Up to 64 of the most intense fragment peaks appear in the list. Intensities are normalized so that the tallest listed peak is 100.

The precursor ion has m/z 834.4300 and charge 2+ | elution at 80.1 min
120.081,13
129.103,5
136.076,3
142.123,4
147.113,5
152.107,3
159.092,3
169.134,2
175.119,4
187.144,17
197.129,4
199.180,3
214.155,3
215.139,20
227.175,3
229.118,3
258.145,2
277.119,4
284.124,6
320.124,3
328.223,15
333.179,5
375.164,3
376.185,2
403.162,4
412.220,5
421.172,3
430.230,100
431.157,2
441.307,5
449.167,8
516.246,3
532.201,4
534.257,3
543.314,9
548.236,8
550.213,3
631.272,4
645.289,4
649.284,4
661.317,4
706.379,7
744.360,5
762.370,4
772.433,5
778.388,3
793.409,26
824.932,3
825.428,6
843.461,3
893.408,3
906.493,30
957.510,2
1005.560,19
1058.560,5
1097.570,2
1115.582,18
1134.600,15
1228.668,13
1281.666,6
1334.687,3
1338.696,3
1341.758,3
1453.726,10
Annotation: y1 147.113, y3 333.179, y4 430.230, y5 543.314, y6 706.379, y7 793.409, y8 906.493, y9 1005.560, y10 1134.600, y11 1281.666, y12 1338.696, y13 1453.726, b2 215.139, b5 534.257, b7 762.370, y1-H2O 129.103, y2-H2O 258.145, y4-H2O 412.220, b2-H2O 197.129, b5-H2O 516.246, b6-H2O 645.289, b7-H2O 744.360, a2 187.144, parent-H2O^2 825.428, int(EV) 229.118, int(FE) 277.119, int(PGE) 284.124, int(N(+0.98)GF) 320.124, int(FEV) 376.185, int(TN(+0.98)GF) 421.172, int(N(+0.98)GFE) 449.167, Imm-F 120.081, Imm-Y 136.076
Shortlist:
1) LTN(+0.98)GFEVISYIPGEK (99%)
Modifications: deamidation on N3
Chemical formula: C77H118N16O25
Backbone bonds with an ion: 12 of 14
Source protein: Small ribosomal subunit protein uS12 (rpsL, A1B021)
Order not fixed by the main ion series: L1-T2, G13-E14

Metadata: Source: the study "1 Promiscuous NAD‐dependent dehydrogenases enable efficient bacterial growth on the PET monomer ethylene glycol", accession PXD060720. The sample under study is from Paracoccus denitrificans SD1. Experimental condition: material: cells. The protein sample was treated with trypsin for digestion. Instrument: Orbitrap Exploris 480; fragmentation: HCD.